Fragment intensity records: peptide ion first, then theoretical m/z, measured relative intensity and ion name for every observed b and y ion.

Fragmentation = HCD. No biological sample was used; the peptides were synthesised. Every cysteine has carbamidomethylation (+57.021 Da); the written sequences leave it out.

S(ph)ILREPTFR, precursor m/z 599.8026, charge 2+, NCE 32
175.119 = 390 (y1)
322.187 = 30 (y2)
403.219 = 120 (y6(2+))
423.235 = 20 (y3)
459.761 = 260 (y7(2+))
516.303 = 999 (y8(2+))
520.288 = 589 (y4)
649.330 = 240 (y5)
679.317 = 40 (b5)

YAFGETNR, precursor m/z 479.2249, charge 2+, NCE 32
175.119 = 40 (y1)
235.108 = 270 (b2)
362.175 = 100 (y6(2+))
390.210 = 130 (y3)
519.252 = 110 (y4)
576.274 = 659 (y5)
723.342 = 999 (y6)
794.379 = 350 (y7)

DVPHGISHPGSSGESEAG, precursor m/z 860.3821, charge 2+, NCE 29
147.076 = 40 (y2)
215.103 = 60 (b2)
276.119 = 20 (y3)
312.155 = 30 (b3)
363.151 = 40 (y4)
449.214 = 110 (b4)
506.236 = 70 (b5)
542.762 = 10 (b11(2+))
586.278 = 10 (b12(2+))
614.789 = 20 (b13(2+))
619.320 = 80 (b6)
636.247 = 10 (y7)
679.310 = 150 (b14(2+))
704.808 = 110 (y15(2+))
706.352 = 60 (b7)
722.826 = 90 (b15(2+))
753.334 = 999 (y16(2+))
787.348 = 330 (b16(2+))
802.869 = 70 (y17(2+))
822.866 = 220 (b17(2+))
843.411 = 190 (b8)
877.353 = 509 (y10)
997.485 = 20 (b10)
1014.412 = 30 (y11)
1084.517 = 10 (b11)
1101.444 = 70 (y12)
1214.528 = 30 (y13)
1271.550 = 150 (y14)
1357.613 = 20 (b14)
1408.609 = 30 (y15)
1505.661 = 20 (y16)

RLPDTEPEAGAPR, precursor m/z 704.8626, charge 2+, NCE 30
471.267 = 500 (y5)
482.272 = 999 (b4)
697.363 = 666 (y7)
712.362 = 333 (b6)
927.453 = 999 (y9)
938.458 = 333 (b8)
1137.553 = 333 (b11)
1139.533 = 333 (y11)
1252.617 = 166 (y12)